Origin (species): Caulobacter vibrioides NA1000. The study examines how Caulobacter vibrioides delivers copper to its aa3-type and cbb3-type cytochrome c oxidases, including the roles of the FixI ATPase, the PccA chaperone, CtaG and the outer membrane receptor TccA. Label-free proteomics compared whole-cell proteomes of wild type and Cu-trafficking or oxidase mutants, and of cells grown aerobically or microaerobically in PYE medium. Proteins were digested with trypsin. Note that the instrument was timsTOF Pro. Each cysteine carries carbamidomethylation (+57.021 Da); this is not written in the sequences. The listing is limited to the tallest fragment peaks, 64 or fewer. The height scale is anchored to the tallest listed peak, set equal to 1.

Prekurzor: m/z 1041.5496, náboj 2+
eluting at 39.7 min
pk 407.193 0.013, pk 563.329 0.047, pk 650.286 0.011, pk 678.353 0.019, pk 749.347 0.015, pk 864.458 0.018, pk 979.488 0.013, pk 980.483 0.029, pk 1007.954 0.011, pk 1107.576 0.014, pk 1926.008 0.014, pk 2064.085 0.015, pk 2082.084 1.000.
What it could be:
1. GVYSQDVILKDSVDIGAFR, high, 90%
Modified residues: none
Elemental formula: C93H148N24O30
Precursor error: +2.6 ppm
Backbone bonds with an ion: 9 of 18
Source protein: TonB-dependent outer membrane receptor (CCNA_01155, A0A0H3C8S1)
Species: Caulobacter vibrioides
Observed mass: 2081.085 Da
Order taken from the database: G1-V2, Y3-S4, Q5-D6, S12-V13, I15-R19
Peak identities: 563.329 y5, 678.353 y6, 864.458 y8, 979.488 y9, 1107.576 y10, 1926.008 y17, 407.193 b4, 650.286 b6, 749.347 b7, 2082.084 precursor